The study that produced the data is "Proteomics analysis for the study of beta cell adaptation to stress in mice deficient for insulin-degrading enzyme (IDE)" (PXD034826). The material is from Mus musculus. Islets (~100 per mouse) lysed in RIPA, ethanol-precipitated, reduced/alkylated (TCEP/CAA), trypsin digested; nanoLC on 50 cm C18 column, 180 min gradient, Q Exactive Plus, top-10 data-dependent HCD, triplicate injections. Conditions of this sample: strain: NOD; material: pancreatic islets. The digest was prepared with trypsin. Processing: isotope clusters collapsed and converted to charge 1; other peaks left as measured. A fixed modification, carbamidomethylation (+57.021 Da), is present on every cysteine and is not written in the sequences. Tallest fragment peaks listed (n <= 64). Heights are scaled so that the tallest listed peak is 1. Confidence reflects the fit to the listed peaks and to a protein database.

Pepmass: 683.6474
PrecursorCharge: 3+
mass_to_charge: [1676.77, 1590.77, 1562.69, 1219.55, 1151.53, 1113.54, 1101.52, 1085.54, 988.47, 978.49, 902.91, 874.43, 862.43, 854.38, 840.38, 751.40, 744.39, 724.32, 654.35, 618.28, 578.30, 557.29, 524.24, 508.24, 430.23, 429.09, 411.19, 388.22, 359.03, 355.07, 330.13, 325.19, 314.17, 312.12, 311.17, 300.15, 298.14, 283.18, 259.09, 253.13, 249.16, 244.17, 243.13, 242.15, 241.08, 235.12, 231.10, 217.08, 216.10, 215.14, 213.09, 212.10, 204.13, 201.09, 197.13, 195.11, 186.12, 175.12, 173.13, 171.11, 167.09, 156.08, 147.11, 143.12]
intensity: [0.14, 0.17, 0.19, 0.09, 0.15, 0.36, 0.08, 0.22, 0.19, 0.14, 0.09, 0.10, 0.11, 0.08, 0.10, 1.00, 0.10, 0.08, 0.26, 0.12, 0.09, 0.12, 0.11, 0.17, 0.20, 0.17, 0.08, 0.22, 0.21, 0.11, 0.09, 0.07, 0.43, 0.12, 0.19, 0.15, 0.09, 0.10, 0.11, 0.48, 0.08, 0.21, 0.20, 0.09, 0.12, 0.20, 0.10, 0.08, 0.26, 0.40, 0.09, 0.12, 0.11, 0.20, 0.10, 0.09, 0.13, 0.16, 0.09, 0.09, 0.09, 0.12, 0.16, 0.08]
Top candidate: EEAEPPAEETSQPPPSEPK
Probability correct: 0.99
PTMs: none; Theoretical neutral mass: 2047.9222 Da; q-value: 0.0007; From protein: Hypoxia up-regulated protein 1 (Hyou1, Q9JKR6); Residues: 624-642; Residues whose order the peaks leave open: P5-A7, E8-Q12, P15-E17
Ions assigned: 147.11 y1, 244.17 y2, 557.29 y5, 654.35 y6, 751.40 y7, 1590.77 y15, 259.09 b2, 330.13 b3, 724.32 b7, 862.43 y8-NH3, 241.08 b2-H2O, 312.12 b3-H2O, 231.10 a2, 298.14 int(AEP), 411.19 int(PPSE), 508.24 int(PPPSE), 524.24 int(PPAEE)